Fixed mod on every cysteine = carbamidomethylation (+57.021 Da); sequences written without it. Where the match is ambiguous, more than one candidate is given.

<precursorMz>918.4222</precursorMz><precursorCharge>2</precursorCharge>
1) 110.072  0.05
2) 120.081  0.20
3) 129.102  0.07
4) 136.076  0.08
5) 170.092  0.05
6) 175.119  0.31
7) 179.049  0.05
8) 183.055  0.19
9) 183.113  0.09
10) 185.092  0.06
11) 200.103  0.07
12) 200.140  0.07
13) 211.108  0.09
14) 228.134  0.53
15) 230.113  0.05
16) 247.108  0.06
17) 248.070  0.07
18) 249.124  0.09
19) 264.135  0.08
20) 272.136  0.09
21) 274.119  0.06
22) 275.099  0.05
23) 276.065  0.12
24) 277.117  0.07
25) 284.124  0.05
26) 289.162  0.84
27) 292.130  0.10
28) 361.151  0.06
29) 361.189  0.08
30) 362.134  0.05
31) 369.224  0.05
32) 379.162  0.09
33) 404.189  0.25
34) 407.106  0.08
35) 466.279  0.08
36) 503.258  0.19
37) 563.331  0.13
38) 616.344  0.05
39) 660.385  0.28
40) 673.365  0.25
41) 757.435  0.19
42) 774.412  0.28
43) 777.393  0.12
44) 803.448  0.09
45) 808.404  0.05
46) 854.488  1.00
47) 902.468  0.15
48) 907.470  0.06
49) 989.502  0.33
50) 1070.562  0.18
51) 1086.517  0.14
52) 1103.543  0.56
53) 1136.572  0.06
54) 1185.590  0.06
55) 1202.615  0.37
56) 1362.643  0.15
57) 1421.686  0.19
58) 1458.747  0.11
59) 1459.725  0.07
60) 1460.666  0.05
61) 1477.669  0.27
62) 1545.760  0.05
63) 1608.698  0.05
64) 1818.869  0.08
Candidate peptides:
* INMN[+0.9840]CVNSQTGLVDNR 99%
PTMs: deamidation on N4 | Error: -0.2 ppm | Intensity explained: 54% | Backbone bonds with an ion: 14 of 15 | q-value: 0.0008 | Neutral mass: 1834.830 Da | Residues whose order the peaks leave open: I1-N2
Peak labels:
1) 110.072  0.05 (?)
2) 120.081  0.20 (?)
3) 129.102  0.07 (?)
4) 136.076  0.08 (?)
5) 170.092  0.05 (?)
6) 175.119  0.31 (y1+)
7) 179.049  0.05 (?)
8) 183.055  0.19 (?)
9) 183.113  0.09 (?)
10) 185.092  0.06 (?)
11) 200.103  0.07 (?)
12) 200.140  0.07 (a2+)
13) 211.108  0.09 (b2-NH3+)
14) 228.134  0.53 (b2+)
15) 230.113  0.05 (internal QT)
16) 247.108  0.06 (?)
17) 248.070  0.07 (internal N[+0.9840]C-CO)
18) 249.124  0.09 (?)
19) 264.135  0.08 (?)
20) 272.136  0.09 (y2-NH3+)
21) 274.119  0.06 (?)
22) 275.099  0.05 (?)
23) 276.065  0.12 (internal N[+0.9840]C)
24) 277.117  0.07 (?)
25) 284.124  0.05 (?)
26) 289.162  0.84 (y2+)
27) 292.130  0.10 (?)
28) 361.151  0.06 (?)
29) 361.189  0.08 (?)
30) 362.134  0.05 (?)
31) 369.224  0.05 (?)
32) 379.162  0.09 (?)
33) 404.189  0.25 (y3+)
34) 407.106  0.08 (internal MN[+0.9840]C)
35) 466.279  0.08 (?)
36) 503.258  0.19 (y4+)
37) 563.331  0.13 (?)
38) 616.344  0.05 (y5+)
39) 660.385  0.28 (?)
40) 673.365  0.25 (y6+)
41) 757.435  0.19 (?)
42) 774.412  0.28 (y7+)
43) 777.393  0.12 (?)
44) 803.448  0.09 (?)
45) 808.404  0.05 (?)
46) 854.488  1.00 (?)
47) 902.468  0.15 (y8+)
48) 907.470  0.06 (?)
49) 989.502  0.33 (y9+)
50) 1070.562  0.18 (?)
51) 1086.517  0.14 (y10-NH3+)
52) 1103.543  0.56 (y10+)
53) 1136.572  0.06 (?)
54) 1185.590  0.06 (y11-NH3+)
55) 1202.615  0.37 (y11+)
56) 1362.643  0.15 (y12+)
57) 1421.686  0.19 (?)
58) 1458.747  0.11 (?)
59) 1459.725  0.07 (?)
60) 1460.666  0.05 (?)
61) 1477.669  0.27 (y13+)
62) 1545.760  0.05 (?)
63) 1608.698  0.05 (y14+)
64) 1818.869  0.08 (?)

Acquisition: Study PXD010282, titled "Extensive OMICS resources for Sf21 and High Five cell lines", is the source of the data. Species in the dataset: Spodoptera frugiperda and Trichoplusia ni. The peptides result from digestion with trypsin. Processing: isotope clusters collapsed and converted to charge 1; other peaks left as measured.